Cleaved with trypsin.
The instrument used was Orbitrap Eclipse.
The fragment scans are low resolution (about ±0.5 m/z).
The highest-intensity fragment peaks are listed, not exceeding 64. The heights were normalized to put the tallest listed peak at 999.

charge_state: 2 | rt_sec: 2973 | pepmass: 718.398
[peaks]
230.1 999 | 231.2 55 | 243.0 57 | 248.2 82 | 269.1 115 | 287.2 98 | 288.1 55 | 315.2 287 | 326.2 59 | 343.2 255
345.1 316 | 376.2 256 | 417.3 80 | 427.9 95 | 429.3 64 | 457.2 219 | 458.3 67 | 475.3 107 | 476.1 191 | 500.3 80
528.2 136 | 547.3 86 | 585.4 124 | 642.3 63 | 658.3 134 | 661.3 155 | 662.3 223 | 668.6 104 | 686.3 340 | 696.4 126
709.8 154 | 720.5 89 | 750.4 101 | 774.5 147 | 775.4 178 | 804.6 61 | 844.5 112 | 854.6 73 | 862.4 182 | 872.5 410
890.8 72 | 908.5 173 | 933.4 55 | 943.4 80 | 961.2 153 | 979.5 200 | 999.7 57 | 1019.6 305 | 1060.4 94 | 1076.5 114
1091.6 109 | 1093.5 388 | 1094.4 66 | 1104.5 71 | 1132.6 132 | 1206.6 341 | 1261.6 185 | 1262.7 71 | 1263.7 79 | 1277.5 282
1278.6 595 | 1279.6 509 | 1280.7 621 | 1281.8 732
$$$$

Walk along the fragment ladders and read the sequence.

The precursor at m/z 718.398 with charge 2+ has a neutral mass of 1434.781 Da.

y ions read from the C-terminal end; the starting point is water plus a proton (19.018):
y(n) 417.3: +398.3 = a stretch of undetermined residues
y(n) 750.4: +333.1 = a gap that could be F + W, or M(+15.99) + W
y(n) 908.5: +158.1 = a gap that could be A + S, or G + T
y(n) 979.5: +71.0 = A
y(n) 1093.5: +114.0 = N
Final y -> MH+: 342.3 = L/I with the terminal +229.16

In the b series, reading runs from the N-terminus and begins at a proton (1.007):
b1 343.2: +342.2 = L/I with the terminal +229.16
b2 457.2: +114.0 = N
b3 528.2: +71.0 = A
b4 585.4: +57.2 = G
b5 686.3: +100.9 = T
b6 872.5: +186.2 = W
b7 1019.6: +147.1 = F
b8 1132.6: +113.0 = L/I
b9 1261.6: +129.0 = E
Subtracting water and the last b ion from MH+: 156.2 = R

Result: (+229.16)-LNAGTWFLER, 1434.782 Da (calculated). The masses do not tell L from I, so that choice is not read from the ladders.

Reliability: 99%
Assignments: 287.2 is y2-NH3+; 315.2 is a1+; 343.2 is b1+; 417.3 is y3+; 429.3 is a2+; 457.2 is b2+; 458.3 is b2+ 13C; 500.3 is a3+; 528.2 is b3+; 547.3 is y9++ or y4-NH3+; 585.4 is b4+; 686.3 is b5+; 750.4 is y5+; 844.5 is a6+; 854.6 is b6-H2O+; 872.5 is b6+; 908.5 is y7+; 979.5 is y8+; 1019.6 is b7+; 1076.5 is y9-NH3+; 1093.5 is y9+; 1094.4 is y9+ 13C; 1104.5 is a8+; 1132.6 is b8+; 1261.6 is b9+; 1262.7 is b9+ 13C